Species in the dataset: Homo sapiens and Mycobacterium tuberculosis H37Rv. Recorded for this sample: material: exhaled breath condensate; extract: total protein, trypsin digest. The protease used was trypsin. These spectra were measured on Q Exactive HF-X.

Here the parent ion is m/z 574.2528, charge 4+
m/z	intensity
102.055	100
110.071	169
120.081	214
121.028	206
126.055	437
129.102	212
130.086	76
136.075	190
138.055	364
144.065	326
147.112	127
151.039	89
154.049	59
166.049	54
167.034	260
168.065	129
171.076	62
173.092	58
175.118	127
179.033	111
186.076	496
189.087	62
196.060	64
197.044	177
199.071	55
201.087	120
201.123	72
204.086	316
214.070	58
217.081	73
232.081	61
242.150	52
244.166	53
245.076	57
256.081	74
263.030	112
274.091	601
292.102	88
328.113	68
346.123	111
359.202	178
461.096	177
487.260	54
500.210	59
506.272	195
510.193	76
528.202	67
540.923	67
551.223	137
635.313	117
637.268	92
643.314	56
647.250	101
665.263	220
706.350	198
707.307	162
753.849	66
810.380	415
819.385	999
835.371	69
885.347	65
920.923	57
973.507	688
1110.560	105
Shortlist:
#1 ESSSHHPGIAEFPSR with O-linked sugar of composition HexNAc1Hex1NeuAc1 (+656.228 Da); the site is not settled - 90%
Precursor neutral mass: 2292.982 Da
Fragment assignments: 102.055 (a1), 110.071 (imm. H), 120.081 (imm. F), 138.055 (ox HexNAc fragment), 144.065 (ox HexNAc fragment), 168.065 (ox HexNAc-2H2O), 173.092 (int. AE-CO), 175.118 (y1), 186.076 (ox HexNAc-H2O), 189.087 (a2), 199.071 (b2-H2O), 201.087 (int. AE), 204.086 (ox HexNAc), 217.081 (b2), 242.150 (int. GIA), 274.091 (ox NeuAc-H2O), 292.102 (ox NeuAc), 359.202 (y3), 487.260 (y9++), 500.210 (a5), 506.272 (y4), 510.193 (b5-H2O), 528.202 (b5), 635.313 (y5), 637.268 (a6), 647.250 (b6-H2O), 665.263 (b6), 706.350 (y6), 819.385 (Y0++), 920.923 (Y1++), 973.507 (y9), 1110.560 (y10)